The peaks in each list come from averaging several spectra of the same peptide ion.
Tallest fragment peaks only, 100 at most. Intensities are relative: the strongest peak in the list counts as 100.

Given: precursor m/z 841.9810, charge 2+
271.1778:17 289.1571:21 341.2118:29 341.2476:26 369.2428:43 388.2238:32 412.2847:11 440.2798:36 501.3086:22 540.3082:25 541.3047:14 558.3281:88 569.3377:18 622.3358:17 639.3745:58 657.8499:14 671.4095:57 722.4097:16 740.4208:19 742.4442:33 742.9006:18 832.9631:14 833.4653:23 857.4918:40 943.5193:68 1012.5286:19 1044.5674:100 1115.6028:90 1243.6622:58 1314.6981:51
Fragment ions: y2+ (289.1571) | y3+ (388.2238) | y4+ (501.3086) | y5+ (558.3281) | y6+ (671.4095) | y7+ (742.4442) | y9+ (943.5193) | y10+ (1044.5674) | y11+ (1115.6028) | y12+ (1243.6622) | y12++ (622.3358) | y13+ (1314.6981) | y13++ (657.8499) | y15++ (742.9006) | b4+ (369.2428) | b5+ (440.2798) | b7+ (639.3745) | b8+ (740.4208) | b11+ (1012.5286) | y5-NH3+ (541.3047) | b8-H2O+ (722.4097) | a4+ (341.2476) | a5+ (412.2847) | p-H2O++ (832.9631) | p-NH3++ (833.4653) | internal VAVA (341.2118)
Peptide: VVAVAQATSNALGLVNR
Assignment confidence: 99%
Other contenders: nothing close
PTMs: none | Chemical formula: C72H127N23O23 | Cleavages seen: 12 of 16 | Stretches of unproven order: A3-V4, S9-N10, N16-R17

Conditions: Sample organism: Zea mays. The fragments were produced by CID.